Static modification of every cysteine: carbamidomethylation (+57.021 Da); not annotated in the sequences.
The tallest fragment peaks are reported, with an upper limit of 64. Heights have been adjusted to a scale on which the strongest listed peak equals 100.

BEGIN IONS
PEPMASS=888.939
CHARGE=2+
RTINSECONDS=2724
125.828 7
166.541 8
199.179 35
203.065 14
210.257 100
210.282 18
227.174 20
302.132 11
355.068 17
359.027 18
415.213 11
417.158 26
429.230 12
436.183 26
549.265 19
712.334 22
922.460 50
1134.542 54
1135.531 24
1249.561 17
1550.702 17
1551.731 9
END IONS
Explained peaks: [(436.183, "y_3"), (549.265, "y_4"), (712.334, "y_5"), (922.460, "y_7"), (1134.542, "y_9"), (1249.561, "y_10"), (1550.702, "y_13"), (227.174, "b_2"), (429.230, "b_4"), (199.179, "a_2"), (203.065, "int. SD"), (302.132, "int. SDV"), (415.213, "int. ISDV"), (417.158, "int. SDVD")]
Candidates, best first: {"LISDVDPDPIYICEK": "almost certain"}
Modifications: only the fixed ones | Formula: C79H125N17O27S | Share of listed intensity explained: 62% | Bond coverage: 8 of 14 | Protein match: Countin-1 (ctnA, Q86IV5) | Organism: Dictyostelium discoideum | Neutral mass: 1775.863 Da | Stretches of unproven order: S3-D4, P7-D8, P9-I10, C13-K15

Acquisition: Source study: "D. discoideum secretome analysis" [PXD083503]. The sample material stems from Dictyostelium discoideum. Recorded for this sample: material: culture supernatant (secretome); treatment: starvation; time: 6 h; medium: phosphate buffer-sorbitol with 100 µM CaCl2. The proteins had been digested by trypsin. Spectra from Q Exactive.